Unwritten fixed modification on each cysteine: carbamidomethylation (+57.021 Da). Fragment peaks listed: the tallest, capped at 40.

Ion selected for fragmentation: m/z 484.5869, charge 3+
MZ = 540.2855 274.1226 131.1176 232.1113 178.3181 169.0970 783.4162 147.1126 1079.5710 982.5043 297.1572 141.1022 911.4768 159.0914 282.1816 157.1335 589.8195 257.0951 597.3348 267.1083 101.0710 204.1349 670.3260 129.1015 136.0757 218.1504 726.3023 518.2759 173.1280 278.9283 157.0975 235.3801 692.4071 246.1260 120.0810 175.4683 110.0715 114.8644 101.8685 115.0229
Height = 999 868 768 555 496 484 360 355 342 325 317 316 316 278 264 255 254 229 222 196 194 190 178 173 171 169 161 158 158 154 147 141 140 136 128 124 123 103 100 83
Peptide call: LCVPAQWIHEAK
Conf.: 99%
Mods: only the fixed ones
Precursor mass error: -0.2 ppm
Explained intensity: 58%
Bond coverage: 8 of 11
Cleavage: one end was not made by the enzyme
Annotated peaks: 101.0710: immonium Q, 110.0715: immonium H, 129.1015: y1-18, 141.1022: int. PA-28, 147.1126: y1, 159.0914: immonium W, 169.0970: int. PA, 218.1504: y2, 246.1260: a2, 267.1083: int. HE, 274.1226: b2, 297.1572: int. PAQ, 540.2855: y9^2, 589.8195: y10^2, 597.3348: y5, 783.4162: y6, 911.4768: y7, 982.5043: y8, 1079.5710: y9

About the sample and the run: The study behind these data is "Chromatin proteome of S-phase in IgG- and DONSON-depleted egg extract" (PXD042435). Material from Xenopus laevis was analysed. Chromatin isolated, run 1 cm on 5-20% gradient gel, cut into 10 bands, in-gel trypsin digestion, nano LC-MS/MS 30 min gradient on Orbitrap Fusion Lumos, data-dependent acquisition. Proteins were proteolysed with trypsin. Analysis was carried out on Orbitrap Fusion Lumos.